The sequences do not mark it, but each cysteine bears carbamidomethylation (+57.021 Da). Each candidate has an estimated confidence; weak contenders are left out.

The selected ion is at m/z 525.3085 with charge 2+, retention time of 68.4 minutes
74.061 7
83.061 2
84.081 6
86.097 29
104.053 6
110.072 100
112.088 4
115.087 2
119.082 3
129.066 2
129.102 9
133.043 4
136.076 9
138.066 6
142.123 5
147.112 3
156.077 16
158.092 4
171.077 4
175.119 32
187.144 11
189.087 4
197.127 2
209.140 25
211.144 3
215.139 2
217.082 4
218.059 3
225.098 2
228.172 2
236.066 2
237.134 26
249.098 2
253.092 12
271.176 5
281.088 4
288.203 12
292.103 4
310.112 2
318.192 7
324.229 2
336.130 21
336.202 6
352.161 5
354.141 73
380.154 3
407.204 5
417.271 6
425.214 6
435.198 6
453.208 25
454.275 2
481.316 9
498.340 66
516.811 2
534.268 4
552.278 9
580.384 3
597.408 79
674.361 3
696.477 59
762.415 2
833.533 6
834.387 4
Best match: TDHVVPLLR
Match confidence: firm
Alternatives: none
PTMs: none | Monoisotopic mass: 1048.6029 Da | Explained intensity: 83% | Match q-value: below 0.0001 | Order taken from the database: T1-D2, P6-L7
Assignments: 175.119: y1, 288.203: y2, 498.340: y4, 597.408: y5, 696.477: y6, 833.533: y7, 417.271: y7²⁺, 217.082: b2, 354.141: b3, 453.208: b4, 552.278: b5, 762.415: b7, 158.092: y1-NH3, 271.176: y2-NH3, 481.316: y4-NH3, 580.384: y5-NH3, 336.130: b3-H2O, 435.198: b4-H2O, 534.268: b5-H2O, 74.061: a1, 189.087: a2, 425.214: a4, 197.127: VP internal, 209.140: HV-CO internal, 211.144: PL internal, 225.098: DH-CO internal, 237.134: HV internal, 253.092: DH internal, 324.229: PLL internal, 336.202: HVV internal, 352.161: DHV internal, 86.097: imm(L/I), 110.072: imm(H), 112.088: imm(R-NH3)

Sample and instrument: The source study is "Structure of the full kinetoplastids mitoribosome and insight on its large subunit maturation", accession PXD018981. Organisms in this study: Leishmania tarentolae and Trypanosoma cruzi cruzi. Proteins were digested with trypsin. Measured on Q Exactive.